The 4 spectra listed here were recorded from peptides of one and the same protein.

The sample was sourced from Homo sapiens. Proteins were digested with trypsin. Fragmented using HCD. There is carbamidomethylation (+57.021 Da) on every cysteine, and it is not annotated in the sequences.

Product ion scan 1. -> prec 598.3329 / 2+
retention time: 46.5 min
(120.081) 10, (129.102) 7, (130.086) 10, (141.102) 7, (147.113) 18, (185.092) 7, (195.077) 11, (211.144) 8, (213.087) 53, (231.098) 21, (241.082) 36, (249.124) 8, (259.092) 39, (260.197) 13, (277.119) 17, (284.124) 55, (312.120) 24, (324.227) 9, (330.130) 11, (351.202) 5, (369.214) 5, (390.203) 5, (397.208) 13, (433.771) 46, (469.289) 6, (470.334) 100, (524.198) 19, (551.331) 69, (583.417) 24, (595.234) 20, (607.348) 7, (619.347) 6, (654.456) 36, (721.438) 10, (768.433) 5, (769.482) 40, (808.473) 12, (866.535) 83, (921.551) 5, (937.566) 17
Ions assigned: 129.10: y1-H2O | 130.09: y1-NH3 | 147.11: y1 | 185.09: internal PD-CO | 211.14: internal LP | 213.09: internal PD | 231.10: a2 | 241.08: b2-H2O | 259.09: b2 | 260.20: y2 | 284.12: internal APD | 312.12: b3-H2O | 324.23: internal LPL | 330.13: b3 | 397.21: internal PDAL | 433.77: y8++ | 469.29: y9++ | 470.33: y4 | 524.20: b5-H2O | 583.42: y5 | 595.23: b6-H2O | 607.35: internal PDALPL | 654.46: y6 | 769.48: y7 | 866.54: y8 | 937.57: y9
Interpretation: Q(+0.98)EAPDALPLLK
Match confidence: 0.99
Other possibilities: none

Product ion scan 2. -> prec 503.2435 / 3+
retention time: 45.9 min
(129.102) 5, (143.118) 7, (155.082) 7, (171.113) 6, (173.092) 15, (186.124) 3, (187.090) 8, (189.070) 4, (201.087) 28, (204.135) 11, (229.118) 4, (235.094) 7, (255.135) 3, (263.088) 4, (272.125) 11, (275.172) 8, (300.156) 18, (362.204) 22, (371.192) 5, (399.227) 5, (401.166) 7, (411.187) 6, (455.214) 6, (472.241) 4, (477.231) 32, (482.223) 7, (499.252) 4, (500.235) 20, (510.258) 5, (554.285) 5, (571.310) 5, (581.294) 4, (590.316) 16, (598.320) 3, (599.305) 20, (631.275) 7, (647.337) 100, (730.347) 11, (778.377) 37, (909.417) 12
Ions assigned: 129.10: y1-H2O | 143.12: internal GL-CO | 171.11: internal GL | 173.09: a2 | 186.12: y2-H2O | 189.07: internal MG | 201.09: b2 | 204.14: y2 | 229.12: internal Q(+0.98)V | 235.09: internal MM-CO | 263.09: internal MM | 272.13: b3 | 275.17: y3 | 300.16: internal AQ(+0.98)V | 362.20: y4 | 399.23: internal AQ(+0.98)VV | 401.17: b4 | 455.21: y9++ | 472.24: a5 | 477.23: y5 | 482.22: b5-H2O | 500.24: b5 | 554.29: y11++ | 571.31: a6 | 581.29: b6-H2O | 590.32: y6 | 599.31: b6 | 647.34: y7 | 730.35: b7 | 778.38: y8 | 909.42: y9
Interpretation: AEAQ(+0.98)VVMMGLDSAGK
Match confidence: 0.99
Other possibilities: none

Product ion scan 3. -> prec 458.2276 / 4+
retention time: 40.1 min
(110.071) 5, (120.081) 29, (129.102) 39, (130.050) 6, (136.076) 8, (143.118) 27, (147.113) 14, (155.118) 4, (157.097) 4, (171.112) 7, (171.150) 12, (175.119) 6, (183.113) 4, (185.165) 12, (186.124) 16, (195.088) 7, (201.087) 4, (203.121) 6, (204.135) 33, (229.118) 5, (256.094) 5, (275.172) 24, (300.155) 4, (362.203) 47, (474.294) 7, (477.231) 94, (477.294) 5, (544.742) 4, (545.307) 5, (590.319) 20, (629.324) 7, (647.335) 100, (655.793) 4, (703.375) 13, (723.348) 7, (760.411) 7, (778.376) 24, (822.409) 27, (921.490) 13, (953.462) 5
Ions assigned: 110.07: imm H | 129.10: y1-H2O | 143.12: internal GL-CO | 147.11: y1 | 171.11: internal GL | 186.12: y2-H2O | 195.09: b2 | 201.09: internal AE | 204.14: y2 | 229.12: internal Q(+0.98)V | 275.17: y3 | 300.16: internal AQ(+0.98)V | 362.20: y4 | 477.23: y5 | 590.32: y6 | 629.32: y7-H2O | 647.34: y7 | 723.35: b7 | 778.38: y8 | 822.41: b8 | 921.49: b9
Interpretation: GHKAEAQ(+0.98)VVMMGLDSAGK
Match confidence: 0.99
Other possibilities: none

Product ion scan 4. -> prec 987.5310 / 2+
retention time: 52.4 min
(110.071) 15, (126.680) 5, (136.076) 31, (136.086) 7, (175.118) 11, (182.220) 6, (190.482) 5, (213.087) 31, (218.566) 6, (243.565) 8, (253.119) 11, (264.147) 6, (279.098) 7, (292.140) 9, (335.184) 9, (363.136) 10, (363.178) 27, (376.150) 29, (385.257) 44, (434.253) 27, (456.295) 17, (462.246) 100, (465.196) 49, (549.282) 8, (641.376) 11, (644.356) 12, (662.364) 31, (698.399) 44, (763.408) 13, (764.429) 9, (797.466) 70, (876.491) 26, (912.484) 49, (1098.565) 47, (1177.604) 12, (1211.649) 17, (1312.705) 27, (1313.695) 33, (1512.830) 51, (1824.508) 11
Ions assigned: 110.07: imm H | 175.12: y1 | 292.14: internal PGH | 335.18: a4 | 363.18: b4 | 385.26: y3 | 434.25: a5 | 456.30: y4 | 462.25: b5 | 549.28: b6 | 641.38: y6 | 644.36: b7-H2O | 662.36: b7 | 698.40: y7 | 763.41: b8 | 797.47: y8 | 876.49: b9 | 912.48: y9 | 1098.57: y10 | 1177.60: b11 | 1211.65: y11 | 1312.71: y12 | 1512.83: y14
Interpretation: APGHVSLTLWDVGGQAPLR
Match confidence: 0.99
Other possibilities: none

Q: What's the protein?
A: ADP-ribosylation factor-like protein 11 (ARL11, Q969Q4).

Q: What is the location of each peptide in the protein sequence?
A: GHKAEAQVVMMGLDSAGK (8-25), AEAQVVMMGLDSAGK (11-25), APGHVSLTLWDVGGQAPLR (53-71), QEAPDALPLLK (124-134).

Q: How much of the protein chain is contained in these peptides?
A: 48 out of 196 residues (24%).